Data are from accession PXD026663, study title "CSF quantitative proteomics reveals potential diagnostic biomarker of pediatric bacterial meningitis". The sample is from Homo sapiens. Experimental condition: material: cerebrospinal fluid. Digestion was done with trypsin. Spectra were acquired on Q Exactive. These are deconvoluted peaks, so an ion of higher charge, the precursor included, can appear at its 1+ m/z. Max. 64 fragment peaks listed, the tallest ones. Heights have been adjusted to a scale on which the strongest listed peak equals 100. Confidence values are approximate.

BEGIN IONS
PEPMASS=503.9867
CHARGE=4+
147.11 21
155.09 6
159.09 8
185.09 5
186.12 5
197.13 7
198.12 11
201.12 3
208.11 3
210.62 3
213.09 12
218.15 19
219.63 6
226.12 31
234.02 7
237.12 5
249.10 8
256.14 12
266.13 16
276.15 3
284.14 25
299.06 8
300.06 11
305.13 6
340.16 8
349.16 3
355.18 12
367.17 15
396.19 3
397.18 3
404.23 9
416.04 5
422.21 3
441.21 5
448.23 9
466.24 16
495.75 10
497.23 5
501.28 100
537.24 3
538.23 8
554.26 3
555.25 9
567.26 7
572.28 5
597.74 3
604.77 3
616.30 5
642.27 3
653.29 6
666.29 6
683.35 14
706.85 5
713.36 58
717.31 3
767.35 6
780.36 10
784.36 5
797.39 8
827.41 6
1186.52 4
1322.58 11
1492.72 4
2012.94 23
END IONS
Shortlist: unidentified
Precursor neutral mass: 2011.918 Da